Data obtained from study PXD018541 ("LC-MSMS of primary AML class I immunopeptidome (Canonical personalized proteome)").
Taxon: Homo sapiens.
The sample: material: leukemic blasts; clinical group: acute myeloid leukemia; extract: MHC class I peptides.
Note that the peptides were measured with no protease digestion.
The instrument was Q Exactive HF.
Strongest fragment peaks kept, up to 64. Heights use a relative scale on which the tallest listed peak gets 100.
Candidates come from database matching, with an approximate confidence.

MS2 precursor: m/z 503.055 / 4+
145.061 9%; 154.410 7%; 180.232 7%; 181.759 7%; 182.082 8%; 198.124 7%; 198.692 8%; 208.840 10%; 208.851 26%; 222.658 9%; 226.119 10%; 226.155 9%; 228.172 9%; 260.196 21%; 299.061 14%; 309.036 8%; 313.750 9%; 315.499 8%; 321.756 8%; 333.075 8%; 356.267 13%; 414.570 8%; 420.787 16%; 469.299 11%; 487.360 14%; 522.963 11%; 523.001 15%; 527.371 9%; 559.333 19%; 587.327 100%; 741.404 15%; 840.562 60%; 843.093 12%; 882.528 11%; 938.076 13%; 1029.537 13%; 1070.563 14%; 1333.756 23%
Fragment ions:
* 145.06 = b2
* 198.12 = internal PQ-28
* 226.12 = internal PQ
* 228.17 = internal KV
* 260.20 = y2
* 356.27 = internal KKV
* 420.79 = y7^2
* 487.36 = y4
* 559.33 = a6
* 587.33 = b6
* 741.40 = b8
* 840.56 = y7
* 1070.56 = b12
Assignment: SGKRSAPGGGSKVPQKKVKL
Conf.: 0.90
Mods: none
Chemical formula: C87H157N29O25
Bonds covered: 7 of 19
Species: Homo sapiens
Stretches of unproven order: S1-G2, K3-A6, P7-G8, G9-K12, P14-K16, K17-V18, K19-L20